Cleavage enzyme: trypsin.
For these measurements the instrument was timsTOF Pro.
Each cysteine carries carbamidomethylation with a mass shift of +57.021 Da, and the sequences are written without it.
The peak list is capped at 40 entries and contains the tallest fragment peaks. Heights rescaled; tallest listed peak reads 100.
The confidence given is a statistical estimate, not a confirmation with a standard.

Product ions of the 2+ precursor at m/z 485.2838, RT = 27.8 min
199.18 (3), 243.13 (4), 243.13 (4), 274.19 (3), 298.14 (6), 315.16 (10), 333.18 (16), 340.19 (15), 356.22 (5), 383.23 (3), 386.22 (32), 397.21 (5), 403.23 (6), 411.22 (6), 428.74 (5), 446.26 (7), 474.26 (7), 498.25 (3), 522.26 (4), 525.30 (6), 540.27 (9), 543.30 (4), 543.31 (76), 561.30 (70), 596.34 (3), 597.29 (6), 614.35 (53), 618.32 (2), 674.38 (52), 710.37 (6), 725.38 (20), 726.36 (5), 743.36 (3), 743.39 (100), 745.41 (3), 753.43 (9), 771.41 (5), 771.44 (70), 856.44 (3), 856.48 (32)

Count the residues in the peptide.
Its length is 9 residues.

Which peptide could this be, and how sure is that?
#1 LLEAPIEGK: almost certain, 99%

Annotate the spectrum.
743.39 y7+, 543.31 y5+, 614.35 y6+, 856.48 y8+, 725.38 y7-H2O+, 333.18 y3+, 340.19 PIE internal, 315.16 y3-H2O+, 446.26 y4+, 411.22 LEAP internal, 298.14 EAP internal, 525.30 y5-H2O+, 356.22 b3+, 726.36 y7-NH3+, 397.21 PIEG internal, 428.74 y8++, 243.13 LE internal, 199.18 a2+, 596.34 y6-H2O+
Further peaks fit a co-eluting peptide: SIPLSAEVR, 2+, precursor 486.28. Ions: 274.19 y2+, 403.23 y3+, 474.26 y4+, 561.30 y5+, 674.38 y6+, 771.44 y7+